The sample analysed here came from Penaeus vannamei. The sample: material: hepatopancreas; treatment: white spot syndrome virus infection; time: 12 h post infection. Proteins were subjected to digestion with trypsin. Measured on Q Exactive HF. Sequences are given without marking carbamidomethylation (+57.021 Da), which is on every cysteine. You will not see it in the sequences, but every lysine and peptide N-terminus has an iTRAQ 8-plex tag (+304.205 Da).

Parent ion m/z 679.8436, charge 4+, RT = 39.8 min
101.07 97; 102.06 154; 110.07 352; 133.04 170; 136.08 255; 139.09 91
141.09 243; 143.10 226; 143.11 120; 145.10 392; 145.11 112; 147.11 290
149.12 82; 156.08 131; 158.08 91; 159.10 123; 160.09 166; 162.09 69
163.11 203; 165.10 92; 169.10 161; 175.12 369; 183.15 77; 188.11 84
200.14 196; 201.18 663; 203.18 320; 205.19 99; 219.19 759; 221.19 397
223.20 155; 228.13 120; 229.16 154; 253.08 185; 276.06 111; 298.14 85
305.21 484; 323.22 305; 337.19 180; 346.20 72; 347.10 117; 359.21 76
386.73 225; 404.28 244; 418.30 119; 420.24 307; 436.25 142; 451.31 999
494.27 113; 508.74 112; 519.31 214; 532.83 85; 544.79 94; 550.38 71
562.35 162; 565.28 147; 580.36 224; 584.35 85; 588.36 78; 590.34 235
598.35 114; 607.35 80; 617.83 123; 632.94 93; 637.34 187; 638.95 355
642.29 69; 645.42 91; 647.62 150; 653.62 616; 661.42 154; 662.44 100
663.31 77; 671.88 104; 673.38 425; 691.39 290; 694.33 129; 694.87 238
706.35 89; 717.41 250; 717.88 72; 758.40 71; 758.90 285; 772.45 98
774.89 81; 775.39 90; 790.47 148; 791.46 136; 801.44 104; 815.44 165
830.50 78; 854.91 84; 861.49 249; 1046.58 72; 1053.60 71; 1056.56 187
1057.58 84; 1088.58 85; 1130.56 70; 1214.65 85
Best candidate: DVATVAFCDAQSTSEIHEK - 99%
Molecular formula: C102[13C]14H186N30[15N]2O40S | Share of listed intensity explained: 28% | Bond coverage: 14 of 18 | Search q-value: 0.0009 | Residues the ladder does not order: D9-Q11, S12-T13, S14-E15
Labelled peaks: y1 451.31, y2 580.36, y3 717.41, y3^2+ 359.21, y4 830.50, y6 1046.58, y8^2+ 617.83, y11^2+ 774.89, y12^2+ 854.91, b1 420.24, b2 519.31, b3 590.34, b4 691.39, b5 790.47, b6 861.49, b4-H2O 673.38, b5-H2O 772.45, a3 562.35, internal CDA 347.10, immonium Q 101.07, immonium E 102.06, immonium H 110.07, immonium C(cam) 133.04, y11^2+ iso1 775.39